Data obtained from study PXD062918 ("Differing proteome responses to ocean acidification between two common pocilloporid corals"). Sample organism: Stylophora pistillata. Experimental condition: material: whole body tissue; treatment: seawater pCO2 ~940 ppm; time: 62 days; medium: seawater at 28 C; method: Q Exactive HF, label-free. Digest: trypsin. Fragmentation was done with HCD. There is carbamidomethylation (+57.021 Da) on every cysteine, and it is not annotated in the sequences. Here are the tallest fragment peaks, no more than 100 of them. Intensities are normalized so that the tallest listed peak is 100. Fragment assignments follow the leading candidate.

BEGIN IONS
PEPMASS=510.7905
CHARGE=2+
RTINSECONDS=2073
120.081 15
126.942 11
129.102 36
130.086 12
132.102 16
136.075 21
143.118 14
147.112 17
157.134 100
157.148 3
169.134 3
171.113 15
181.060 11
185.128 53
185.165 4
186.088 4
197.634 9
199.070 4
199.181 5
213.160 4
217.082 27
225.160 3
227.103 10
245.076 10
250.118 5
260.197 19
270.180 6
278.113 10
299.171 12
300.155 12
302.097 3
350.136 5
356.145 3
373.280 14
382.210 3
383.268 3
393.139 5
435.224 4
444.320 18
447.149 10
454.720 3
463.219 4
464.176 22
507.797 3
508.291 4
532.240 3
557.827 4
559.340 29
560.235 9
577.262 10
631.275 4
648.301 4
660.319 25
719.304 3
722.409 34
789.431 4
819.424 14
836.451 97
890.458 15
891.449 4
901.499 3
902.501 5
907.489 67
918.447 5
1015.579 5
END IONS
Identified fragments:
| m/z | ion |
|---|---|
| 129.102 | y(1)-H2O |
| 130.086 | y(1)-NH3 |
| 136.075 | imm Y |
| 147.112 | y(1) |
| 157.134 | a(2) |
| 185.128 | b(2) |
| 186.088 | int(AN) |
| 250.118 | int(NY-CO) |
| 260.197 | y(2) |
| 278.113 | int(NY) |
| 299.171 | b(3) |
| 300.155 | int(DAL) |
| 350.136 | int(YDA) |
| 373.280 | y(3) |
| 393.139 | int(NYD) |
| 444.320 | y(4) |
| 463.219 | int(YDAL) |
| 464.176 | int(ANYD) |
| 559.340 | y(5) |
| 560.235 | b(5)-NH3 |
| 577.262 | b(5) |
| 631.275 | b(6)-NH3 |
| 648.301 | b(6) |
| 722.409 | y(6) |
| 819.424 | y(7)-NH3 |
| 836.451 | y(7) |
| 890.458 | y(8)-NH3 |
| 907.489 | y(8) |
Rank 1: LANYDALLK (confidence 99%)
Modified residues: none
Error: +1.3 ppm
Matched intensity: 71%
Protein: Glutathione S-transferase (GstS1, A0A2B4RGI1)
Location: 133-141